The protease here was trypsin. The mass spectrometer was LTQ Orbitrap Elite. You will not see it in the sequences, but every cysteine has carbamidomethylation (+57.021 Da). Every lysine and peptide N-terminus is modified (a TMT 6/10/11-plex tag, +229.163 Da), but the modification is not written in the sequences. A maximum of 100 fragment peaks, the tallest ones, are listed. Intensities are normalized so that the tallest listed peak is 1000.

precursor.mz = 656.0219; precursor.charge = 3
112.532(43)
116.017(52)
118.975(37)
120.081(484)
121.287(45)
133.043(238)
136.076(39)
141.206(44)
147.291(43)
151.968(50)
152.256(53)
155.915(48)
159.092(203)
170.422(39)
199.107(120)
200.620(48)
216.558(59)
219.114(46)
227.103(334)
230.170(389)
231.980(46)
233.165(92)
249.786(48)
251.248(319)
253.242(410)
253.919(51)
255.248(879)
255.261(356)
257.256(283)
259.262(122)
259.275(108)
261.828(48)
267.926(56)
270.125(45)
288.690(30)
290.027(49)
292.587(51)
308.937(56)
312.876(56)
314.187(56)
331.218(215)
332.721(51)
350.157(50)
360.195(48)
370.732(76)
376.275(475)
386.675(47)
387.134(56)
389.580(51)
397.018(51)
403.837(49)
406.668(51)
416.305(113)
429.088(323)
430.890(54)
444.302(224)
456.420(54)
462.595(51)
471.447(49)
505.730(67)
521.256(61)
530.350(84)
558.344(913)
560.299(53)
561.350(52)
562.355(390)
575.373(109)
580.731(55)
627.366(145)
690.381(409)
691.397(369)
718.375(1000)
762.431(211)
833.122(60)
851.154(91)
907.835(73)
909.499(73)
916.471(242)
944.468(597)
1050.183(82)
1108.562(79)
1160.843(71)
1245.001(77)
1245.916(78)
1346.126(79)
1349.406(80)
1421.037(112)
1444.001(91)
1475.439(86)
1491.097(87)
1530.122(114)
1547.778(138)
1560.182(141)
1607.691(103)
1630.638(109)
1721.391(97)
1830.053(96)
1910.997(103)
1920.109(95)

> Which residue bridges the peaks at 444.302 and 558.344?
Subtraction gives 114.042, which matches the residue mass of asparagine (N) (114.043).

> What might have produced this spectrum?
TLNCPELFAEWK (prob. 0.99)

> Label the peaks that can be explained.
120.081 Imm-F, 133.043 Imm-C(cam), 159.092 Imm-W, 230.170 cleaved tag, 331.218 b1, 376.275 y1, 387.134 internal CPE, 416.305 a2, 444.302 b2, 530.350 a3, 558.344 b3, 562.355 y2, 690.381 a4, 691.397 y3, 718.375 b4, 762.431 y4, 909.499 y5, 916.471 a6, 944.468 b6